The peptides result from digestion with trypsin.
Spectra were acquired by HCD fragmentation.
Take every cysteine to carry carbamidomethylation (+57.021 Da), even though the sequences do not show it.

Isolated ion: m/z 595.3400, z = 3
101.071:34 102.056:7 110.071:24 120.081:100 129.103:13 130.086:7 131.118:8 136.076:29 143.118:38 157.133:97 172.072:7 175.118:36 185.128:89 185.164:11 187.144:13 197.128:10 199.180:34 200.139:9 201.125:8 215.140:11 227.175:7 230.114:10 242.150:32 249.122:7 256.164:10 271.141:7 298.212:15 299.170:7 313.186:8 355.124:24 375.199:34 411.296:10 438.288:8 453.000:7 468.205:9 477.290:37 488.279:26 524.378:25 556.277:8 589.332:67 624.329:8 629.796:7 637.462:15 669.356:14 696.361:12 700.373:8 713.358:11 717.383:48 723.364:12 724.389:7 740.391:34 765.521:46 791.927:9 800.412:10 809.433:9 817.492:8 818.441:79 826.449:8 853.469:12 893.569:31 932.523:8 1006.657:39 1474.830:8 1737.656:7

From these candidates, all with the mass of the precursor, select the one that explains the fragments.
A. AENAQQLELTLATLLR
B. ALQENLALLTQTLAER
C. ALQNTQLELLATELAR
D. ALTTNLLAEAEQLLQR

It's B: ALQENLALLTQTLAER.

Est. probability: 99%
Peak assignments: a2 at 157.133, b2 at 185.128, y7 at 818.441, y5 at 589.332, y6 at 717.383, y1 at 175.118, Q immonium at 101.071, b7 at 740.391, LL-CO internal at 199.180, y3 at 375.199, LQ internal at 242.150, y4 at 488.279, LAL internal at 298.212, b6 at 669.356, LT-CO internal at 187.144, b8 at 853.469, b7-NH3 at 723.364, LT internal at 215.140, LALL internal at 411.296, TQ internal at 230.114, LT-H2O internal at 197.128, y7-H2O at 800.412, y14-NH3++ at 791.927, b3 at 313.186, y6-NH3 at 700.373, b5 at 556.277, LL internal at 227.175, E immonium at 102.056, NLA internal at 299.170